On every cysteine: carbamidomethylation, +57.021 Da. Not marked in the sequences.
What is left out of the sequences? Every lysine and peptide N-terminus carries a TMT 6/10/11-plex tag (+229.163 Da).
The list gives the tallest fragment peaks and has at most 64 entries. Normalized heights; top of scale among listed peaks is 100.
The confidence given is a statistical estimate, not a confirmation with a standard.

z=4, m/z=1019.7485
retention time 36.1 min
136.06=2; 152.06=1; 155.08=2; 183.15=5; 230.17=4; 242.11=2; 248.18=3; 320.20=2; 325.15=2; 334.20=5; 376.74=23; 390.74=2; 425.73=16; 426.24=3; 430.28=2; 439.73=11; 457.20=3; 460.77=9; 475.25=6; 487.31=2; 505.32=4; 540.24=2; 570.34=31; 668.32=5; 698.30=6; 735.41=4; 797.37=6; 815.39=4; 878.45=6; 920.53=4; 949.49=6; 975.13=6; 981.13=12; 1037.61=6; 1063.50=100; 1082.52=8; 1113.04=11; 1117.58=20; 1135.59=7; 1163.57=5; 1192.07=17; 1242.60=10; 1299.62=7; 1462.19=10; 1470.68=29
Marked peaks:
  505.32 y2 +EK
  735.41 y4 +TE
  1082.52 y7 +SME
  981.13 y24^3
  430.28 b2 +TV
  487.31 b3 +G
  668.32 b4 +T(ph)
  878.45 b6 +PI
  949.49 b7 +A
  1135.59 b9 +SV
  1462.19 y24-H2O^2
  570.34 b4-H3PO4
  1037.61 b9-H3PO4
  1117.58 b9-H2O
  242.11 internal PGS
  457.20 internal PGSTN
  230.17 whole tag
Best match: TVGT(ph)PIASVPGSTNTGTVPGSEKDSDSMETEEK, fairly high
Modifications: phosphorylation on T4
Calculated monoisotopic mass: 4074.9801 Da
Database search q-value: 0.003
Observed mass: 4074.965 Da

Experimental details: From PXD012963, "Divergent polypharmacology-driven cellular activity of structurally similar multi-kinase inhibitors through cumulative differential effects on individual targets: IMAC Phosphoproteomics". Organism: Homo sapiens. The study compares two structurally related multi-kinase inhibitors, foretinib and cabozantinib, in lung cancer cells to explain their different anticancer activity. This dataset holds IMAC phosphoproteomics of H1155 cells treated with either drug or DMSO in duplicate, with all six samples combined in one TMT 6-plex pool and split into fractions. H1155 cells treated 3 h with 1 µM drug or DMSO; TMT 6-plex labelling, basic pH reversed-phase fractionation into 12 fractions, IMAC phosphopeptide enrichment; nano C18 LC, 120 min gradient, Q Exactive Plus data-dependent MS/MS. Recorded for this sample: strain: NCI-H1155; material: cells; health: lung cancer cell line; dose: 1 µM; time: 3 h; extract: IMAC phosphopeptide enrichment; tmt channels: DMSO vehicle, foretinib, cabozantinib (duplicates each). Proteins were subjected to digestion with trypsin.